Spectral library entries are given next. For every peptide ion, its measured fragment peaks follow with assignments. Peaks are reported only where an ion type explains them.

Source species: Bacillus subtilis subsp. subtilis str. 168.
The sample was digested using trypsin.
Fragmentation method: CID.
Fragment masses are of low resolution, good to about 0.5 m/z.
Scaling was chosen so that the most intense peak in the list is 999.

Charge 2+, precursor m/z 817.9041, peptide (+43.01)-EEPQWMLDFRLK
m=416.4 h=55 <y3>
m=510.2 h=47 <b4-NH3>
m=527.3 h=37 <b4>
m=563.4 h=343 <y4>
m=564.4 h=65 <y4+i>
m=667.6 h=999 <y10(2+)>
m=678.4 h=143 <y5>
m=696.3 h=74 <b5-NH3>
m=713.3 h=91 <b5>
m=714.4 h=37 <b5+i>
m=732.1 h=388 <y11(2+)>
m=791.6 h=184 <y6>
m=792.6 h=91 <y6+i>
m=844.4 h=31 <b6>
m=922.6 h=221 <y7>
m=923.7 h=67 <y7+i>
m=1108.7 h=209 <y8>
m=1109.8 h=56 <y8+i>
m=1236.8 h=27 <y9>
m=1375.8 h=38 <b10>
m=1488.8 h=38 <b11>
m=1489.8 h=31 <b11+i>
Certainty: 0.85